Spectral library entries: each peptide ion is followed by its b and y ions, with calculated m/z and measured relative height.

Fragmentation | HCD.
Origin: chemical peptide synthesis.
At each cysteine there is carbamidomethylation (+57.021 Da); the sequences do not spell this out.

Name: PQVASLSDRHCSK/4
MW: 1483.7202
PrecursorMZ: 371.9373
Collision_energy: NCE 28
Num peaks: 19
147.113 7 y1
226.119 31 b2
229.783 1 y5+++
234.145 7 y2
297.136 4 y7+++
325.187 30 b3
334.831 3 y8+++
344.171 9 y5++
363.842 1 y9+++
394.175 6 y3
396.224 16 b4
401.685 9 y6++
445.201 100 y7++
483.256 16 b5
501.743 24 y8++
531.234 1 y4
545.259 19 y9++
580.777 6 y10++
889.394 2 y7

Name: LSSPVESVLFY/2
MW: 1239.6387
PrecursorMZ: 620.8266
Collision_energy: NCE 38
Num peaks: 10
182.081 100 y1
201.123 7 b2
288.155 2 b3
329.150 74 y2
385.208 6 b4
484.277 15 b5
613.319 8 b6
700.351 7 b7
799.420 7 b8
912.504 2 b9

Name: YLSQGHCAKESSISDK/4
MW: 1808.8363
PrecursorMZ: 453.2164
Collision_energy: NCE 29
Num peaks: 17
147.113 28 y1
277.155 11 b2
349.168 18 b9+++
349.172 18 y3
447.232 13 y8++
482.893 9 y13+++
511.904 100 y14+++
549.288 13 y5
549.598 39 y15+++
562.766 11 y10++
631.285 23 b11++
631.296 23 y11++
636.320 16 y6
659.806 74 y12++
723.836 7 y13++
765.362 18 y7
767.352 25 y14++

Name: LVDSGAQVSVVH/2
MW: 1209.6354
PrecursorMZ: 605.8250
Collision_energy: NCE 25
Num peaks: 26
156.077 11 y1
213.160 55 b2
255.145 7 y2
328.187 21 b3
334.690 1 y6++
354.214 6 y3
398.719 1 y8++
415.219 7 b4
441.246 22 y4
442.235 5 y9++
472.240 3 b5
499.749 8 y10++
540.314 15 y5
543.277 5 b6
549.283 7 y11++
668.373 14 y6
671.336 5 b7
739.410 11 y7
770.404 4 b8
796.431 22 y8
857.436 1 b9
883.463 24 y9
956.505 1 b10
998.490 100 y10
1055.573 1 b11
1097.559 5 y11

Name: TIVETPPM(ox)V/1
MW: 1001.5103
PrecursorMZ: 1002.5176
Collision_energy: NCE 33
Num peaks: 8
215.139 7 b2
265.122 4 y2
314.207 3 b3
362.174 23 y3
443.250 2 b4
459.227 100 y4
544.298 1 b5
560.275 7 y5